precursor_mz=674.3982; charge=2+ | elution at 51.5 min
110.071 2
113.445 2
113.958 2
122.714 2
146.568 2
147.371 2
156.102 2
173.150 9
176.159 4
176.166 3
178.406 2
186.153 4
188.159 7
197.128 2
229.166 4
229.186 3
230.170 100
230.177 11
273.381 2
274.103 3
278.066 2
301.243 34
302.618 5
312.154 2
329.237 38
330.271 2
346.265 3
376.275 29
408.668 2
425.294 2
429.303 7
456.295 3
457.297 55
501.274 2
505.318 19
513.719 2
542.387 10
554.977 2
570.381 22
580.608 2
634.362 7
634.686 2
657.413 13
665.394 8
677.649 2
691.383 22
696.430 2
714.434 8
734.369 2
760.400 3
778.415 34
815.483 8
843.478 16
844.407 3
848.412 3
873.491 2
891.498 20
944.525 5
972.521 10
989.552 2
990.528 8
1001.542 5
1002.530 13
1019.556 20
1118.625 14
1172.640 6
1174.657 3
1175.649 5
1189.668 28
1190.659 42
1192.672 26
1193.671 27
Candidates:
1. [+229.1629]-VQLSGEEK[+229.1629] [secure, 99%]
PTMs: a TMT 6/10/11-plex tag on the N-terminus and a TMT 6/10/11-plex tag on K8
Monoisotopic mass: 1346.7811 Da
Mass error: +0.5 ppm
Bond coverage: 7 of 7
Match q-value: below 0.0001
Residues whose order the peaks leave open: none
Fragment annotation: {"230.170": "tag ion", "274.103": "SGE internal", "301.243": "a1", "329.237": "b1", "376.275": "y1", "429.303": "a2", "457.297": "b2", "501.274": "y7-H2O²⁺", "505.318": "y2", "542.387": "a3", "570.381": "b3", "634.362": "y3", "657.413": "b4", "665.394": "precursor-H2O²⁺", "691.383": "y4", "696.430": "b5-H2O", "714.434": "b5", "760.400": "y5-H2O", "778.415": "y5", "815.483": "a6", "843.478": "b6", "873.491": "y6-H2O", "891.498": "y6", "944.525": "a7", "972.521": "b7", "1001.542": "y7-H2O", "1002.530": "y7-NH3", "1019.556": "y7"}

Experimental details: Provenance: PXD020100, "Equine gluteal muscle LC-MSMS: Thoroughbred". Material from Equus caballus was analysed. Conditions of this sample: strain: Thoroughbred; material: gluteus medius muscle; mixed groups: 5 RER-susceptible and 5 control horses in one TMT11 multiplex. Proteins were proteolysed with trypsin. Instrument = Q Exactive HF.